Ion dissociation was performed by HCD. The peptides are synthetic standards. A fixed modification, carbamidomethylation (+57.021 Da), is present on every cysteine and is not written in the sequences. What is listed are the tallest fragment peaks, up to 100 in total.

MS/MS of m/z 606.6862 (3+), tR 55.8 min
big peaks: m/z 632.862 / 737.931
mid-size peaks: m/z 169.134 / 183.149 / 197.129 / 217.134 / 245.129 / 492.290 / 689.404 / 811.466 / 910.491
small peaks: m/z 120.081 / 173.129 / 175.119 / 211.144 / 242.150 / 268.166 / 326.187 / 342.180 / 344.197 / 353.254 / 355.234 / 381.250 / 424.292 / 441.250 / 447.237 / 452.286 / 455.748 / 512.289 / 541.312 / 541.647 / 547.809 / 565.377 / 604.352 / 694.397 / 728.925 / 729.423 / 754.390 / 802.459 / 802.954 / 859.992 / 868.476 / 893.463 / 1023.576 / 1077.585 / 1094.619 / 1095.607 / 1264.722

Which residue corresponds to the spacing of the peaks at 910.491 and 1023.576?
The residue mass of leucine or isoleucine (L/I) is 113.084, which matches the gap of 113.085.

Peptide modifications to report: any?
No.

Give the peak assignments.
- 175.119: y1
- 910.491: y7
- 455.748: y7 2+
- 1023.576: y8
- 512.289: y8 2+
- 1094.619: y9
- 547.809: y9 2+
- 604.352: y10 2+
- 1264.722: y11
- 632.862: y11 2+
- 689.404: y12 2+
- 737.931: y13 2+
- 492.290: y13 3+
- 811.466: y14 2+
- 541.312: y14 3+
- 859.992: y15 2+
- 197.129: b2
- 344.197: b3
- 441.250: b4
- 893.463: y7-NH3
- 447.237: y7-NH3 2+
- 1077.585: y9-NH3
- 728.925: y13-H2O 2+
- 729.423: y13-NH3 2+
- 802.459: y14-H2O 2+
- 802.954: y14-NH3 2+
- 326.187: b3-H2O
- 169.134: a2
- 183.149: internal-PI-CO
- 211.144: internal-PI
- 217.134: internal-PF-CO
- 242.150: internal-GIA
- 245.129: internal-PF
- 268.166: internal-PIG
- 342.180: internal-PFP
- 355.234: internal-IGIA
- 381.250: internal-PIGI
- 452.286: internal-PIGIA
- 120.081: imm(F)
- 541.647: y14 3+ M+1

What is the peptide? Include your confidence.
1) VPFPIGIAIPFTARYR, probability 99%